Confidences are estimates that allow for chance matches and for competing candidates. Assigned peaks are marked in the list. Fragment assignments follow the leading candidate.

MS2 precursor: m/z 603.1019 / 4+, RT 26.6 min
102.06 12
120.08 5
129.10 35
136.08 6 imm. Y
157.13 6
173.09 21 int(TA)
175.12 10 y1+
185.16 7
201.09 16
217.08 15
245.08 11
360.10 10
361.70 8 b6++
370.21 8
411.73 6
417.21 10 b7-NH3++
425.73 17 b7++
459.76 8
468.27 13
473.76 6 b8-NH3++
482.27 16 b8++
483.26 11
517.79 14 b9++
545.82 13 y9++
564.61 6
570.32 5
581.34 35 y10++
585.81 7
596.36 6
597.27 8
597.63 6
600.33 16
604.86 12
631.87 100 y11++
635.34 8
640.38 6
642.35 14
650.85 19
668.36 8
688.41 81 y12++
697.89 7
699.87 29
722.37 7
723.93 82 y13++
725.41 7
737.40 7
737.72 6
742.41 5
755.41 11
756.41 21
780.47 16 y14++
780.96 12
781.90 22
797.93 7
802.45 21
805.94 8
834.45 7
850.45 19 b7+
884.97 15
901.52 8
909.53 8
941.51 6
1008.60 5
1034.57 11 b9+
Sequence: KILHDDQLAITATTVRVPVYR
Certainty: high
Close rivals: none
Mods: none
Elemental formula: C108H181N31O31
Calculated monoisotopic mass: 2408.3540 Da
Precursor error: +10.2 ppm
Explained intensity: 48%
Protein: Aspartate-semialdehyde dehydrogenase (asd, A0A1M6B6U7)
Location: 217-237
Order taken from the database: K1-D6, T13-Y20

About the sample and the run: Source organism: Desulfofundulus sp. TPOSR. The sample: strain: TPOSR (DSM 110707); genome: GCF_011393055.1; material: cells; treatment: lactate (20 mM) as electron donor; time: mid-exponential phase. Digestion protease: trypsin. The instrument was Orbitrap Exploris 480, and the fragmentation method was HCD.